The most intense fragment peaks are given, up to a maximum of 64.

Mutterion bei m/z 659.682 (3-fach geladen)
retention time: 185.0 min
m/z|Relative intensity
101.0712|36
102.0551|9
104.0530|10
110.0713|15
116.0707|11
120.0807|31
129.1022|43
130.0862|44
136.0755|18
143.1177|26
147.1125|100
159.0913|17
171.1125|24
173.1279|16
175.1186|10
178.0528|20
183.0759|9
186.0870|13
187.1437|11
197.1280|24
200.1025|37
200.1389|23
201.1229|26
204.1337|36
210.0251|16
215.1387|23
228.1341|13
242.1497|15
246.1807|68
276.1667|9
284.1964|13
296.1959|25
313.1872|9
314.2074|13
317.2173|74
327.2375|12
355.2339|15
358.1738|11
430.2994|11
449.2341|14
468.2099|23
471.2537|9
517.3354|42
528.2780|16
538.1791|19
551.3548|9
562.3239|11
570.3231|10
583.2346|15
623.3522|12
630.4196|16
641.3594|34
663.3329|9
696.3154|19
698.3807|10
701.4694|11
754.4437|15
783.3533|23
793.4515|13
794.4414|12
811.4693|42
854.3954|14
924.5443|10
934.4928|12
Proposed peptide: IGIASQALGIAQASLDC(triox)AVK, 0.90
Elemental formula: C83H145N23O30S; Matched intensity: 60%; Bonds covered: 16 of 19; From protein: Short-chain specific acyl-CoA dehydrogenase, mitochondrial (Acads, Q07417); Position in protein: 273-292; Protein's organism: Mus musculus; Precursor neutral mass: 1976.024 Da
Peaks accounted for: y1 at 147.1125, y3 at 317.2173, y2 at 246.1807, y1-NH3 at 130.0862, y1-H2O at 129.1022, b9 at 811.4693, internal-QA at 200.1025, immonium Q at 101.0712, b7 at 641.3594, internal-SL at 201.1229, a2 at 143.1177, b2 at 171.1125, y7 at 783.3533, y4 at 468.2099, y6 at 696.3154, internal-SL-CO at 173.1279, y5 at 583.2346, b8 at 754.4437, internal-GIA at 242.1497, b4 at 355.2339, y8 at 854.3954, b3 at 284.1964, b9-H2O at 793.4515, a4 at 327.2375, b9-NH3 at 794.4414, b7-H2O at 623.3522, internal-ASQA at 358.1738, b10 at 924.5443, b6 at 570.3231, internal-QAL at 313.1872

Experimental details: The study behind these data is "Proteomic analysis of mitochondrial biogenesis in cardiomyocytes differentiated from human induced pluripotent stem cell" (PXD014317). Organisms in this study: Homo sapiens and Mus musculus. Conditions of this sample: material: heart; time: neonatal (postnatal day 1); extract: mitochondria-enriched protein extract. Digestion was done with trypsin. Instrument = Q Exactive.